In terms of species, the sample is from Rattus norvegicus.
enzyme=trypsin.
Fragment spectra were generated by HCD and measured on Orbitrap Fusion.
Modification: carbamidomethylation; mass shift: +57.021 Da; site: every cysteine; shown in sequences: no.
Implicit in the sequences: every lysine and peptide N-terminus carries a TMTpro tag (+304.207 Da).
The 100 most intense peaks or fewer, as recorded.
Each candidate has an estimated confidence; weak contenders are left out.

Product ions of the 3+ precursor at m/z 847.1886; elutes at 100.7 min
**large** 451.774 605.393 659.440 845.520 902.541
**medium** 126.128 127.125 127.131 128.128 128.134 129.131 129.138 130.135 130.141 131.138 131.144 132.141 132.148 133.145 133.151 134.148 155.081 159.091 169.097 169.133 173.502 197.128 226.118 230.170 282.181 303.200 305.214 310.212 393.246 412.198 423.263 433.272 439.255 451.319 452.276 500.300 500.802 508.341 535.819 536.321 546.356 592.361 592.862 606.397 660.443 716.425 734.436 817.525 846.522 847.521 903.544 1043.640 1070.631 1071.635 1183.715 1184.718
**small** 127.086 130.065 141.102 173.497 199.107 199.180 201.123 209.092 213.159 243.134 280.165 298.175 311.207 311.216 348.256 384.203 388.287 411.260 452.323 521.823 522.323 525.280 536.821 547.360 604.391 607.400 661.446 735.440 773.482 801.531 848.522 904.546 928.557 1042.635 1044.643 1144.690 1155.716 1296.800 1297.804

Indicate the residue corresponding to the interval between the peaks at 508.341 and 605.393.
With a residue mass of 97.053, proline (P) matches the gap of 97.052.

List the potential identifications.
QLLWGPALLVTPVLEPGK, 99%

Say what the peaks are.
reporter ion (126.128) | internal GP-CO (127.086) | reporter ion (127.125) | reporter ion (127.131) | reporter ion (128.128) | reporter ion (128.134) | reporter ion (129.131) | reporter ion (129.138) | reporter ion (130.135) | reporter ion (130.141) | reporter ion (131.138) | reporter ion (131.144) | reporter ion (132.141) | reporter ion (132.148) | reporter ion (133.145) | reporter ion (133.151) | reporter ion (134.148) | internal PA-CO (141.102) | internal GP (155.081) | imm. W (159.091) | internal PA (169.097) | internal PV-CO (169.133) | internal PV (197.128) | internal TP (199.107) | internal VT (201.123) | internal LV (213.159) | internal GPA (226.118) | internal LE (243.134) | internal VTP-H2O (280.165) | internal PAL (282.181) | internal VTP (298.175) | y3²⁺ (303.200) | intact tag (305.214) | internal PVL (310.212) | internal PVL 13C (311.216) | internal LVTP (411.260) | internal WGPA (412.198) | b1 (433.272) | internal PVLE (439.255) | y1 (451.319) | y1 13C (452.323) | y2 (508.341) | y7²⁺ (522.323) | b2 (546.356) | b2 13C (547.360) | y3 (605.393) | y3 13C (606.397) | y3 13C2 (607.400) | b3 (659.440) | b3 13C (660.443) | b3 13C2 (661.446) | y4-H2O (716.425) | y4 (734.436) | y4 13C (735.440) | a4 (817.525) | b4 (845.520) | b4 13C (846.522) | b4 13C2 (847.521) | b4 13C3 (848.522) | b5 (902.541) | b5 13C (903.544) | b5 13C2 (904.546) | a7 (1042.635) | y7 (1043.640) | y7 13C (1044.643) | b7 (1070.631) | b7 13C (1071.635) | y8 (1144.690) | a8 (1155.716) | b8 (1183.715) | b8 13C (1184.718) | b9 (1296.800) | b9 13C (1297.804)

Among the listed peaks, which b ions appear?
b1, b2, b3, b4, b5, b7, b8 and b9.

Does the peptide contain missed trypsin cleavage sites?
No, none.